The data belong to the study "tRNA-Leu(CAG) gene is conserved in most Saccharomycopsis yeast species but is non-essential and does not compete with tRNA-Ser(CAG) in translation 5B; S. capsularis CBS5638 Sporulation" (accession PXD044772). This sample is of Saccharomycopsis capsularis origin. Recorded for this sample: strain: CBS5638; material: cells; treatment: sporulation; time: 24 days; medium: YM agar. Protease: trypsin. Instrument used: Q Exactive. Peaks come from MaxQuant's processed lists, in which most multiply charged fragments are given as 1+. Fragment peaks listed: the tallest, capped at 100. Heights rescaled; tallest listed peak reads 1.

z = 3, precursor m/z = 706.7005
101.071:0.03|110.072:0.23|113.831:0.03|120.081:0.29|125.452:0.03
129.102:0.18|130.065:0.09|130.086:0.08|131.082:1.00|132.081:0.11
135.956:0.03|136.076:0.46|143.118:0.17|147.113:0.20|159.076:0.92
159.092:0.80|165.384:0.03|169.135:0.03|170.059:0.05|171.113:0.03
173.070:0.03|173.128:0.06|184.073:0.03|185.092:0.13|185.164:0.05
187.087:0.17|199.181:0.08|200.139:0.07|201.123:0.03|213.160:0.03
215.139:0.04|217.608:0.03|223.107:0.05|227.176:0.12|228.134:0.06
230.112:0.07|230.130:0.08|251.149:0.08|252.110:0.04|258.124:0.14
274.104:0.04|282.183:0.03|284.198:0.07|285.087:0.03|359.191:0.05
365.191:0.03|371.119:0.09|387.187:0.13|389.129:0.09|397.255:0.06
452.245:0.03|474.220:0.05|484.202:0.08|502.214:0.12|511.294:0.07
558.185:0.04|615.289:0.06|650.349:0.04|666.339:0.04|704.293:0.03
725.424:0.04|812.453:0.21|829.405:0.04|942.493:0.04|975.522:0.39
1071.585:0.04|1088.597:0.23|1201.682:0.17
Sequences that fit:
1) SAAWDETGVLLYSTLNHIK (confident, 99%)
Formula: C96H148N24O30
Precursor mass error: +0.2 ppm
Matched intensity: 66%
Precursor neutral mass: 2117.080 Da
Order taken from the database: S1-A2, W4-V9, T14-L15, H17-I18
Marked peaks: 110.07 = immonium H, 129.10 = y1-H2O, 130.09 = y1-NH3, 131.08 = a2, 136.08 = immonium Y, 147.11 = y1, 159.08 = b2, 159.09 = immonium W, 185.16 = internal-VL-CO, 200.14 = internal-LN-CO, 213.16 = internal-VL, 215.14 = internal-TL, 228.13 = internal-LN, 230.11 = b3, 251.15 = internal-HI, 365.19 = internal-LNH, 387.19 = internal-ETGV, 397.26 = y3, 511.29 = y4, 725.42 = y6, 812.45 = y7, 975.52 = y8, 1071.59 = y9-NH3, 1088.60 = y9, 1201.68 = y10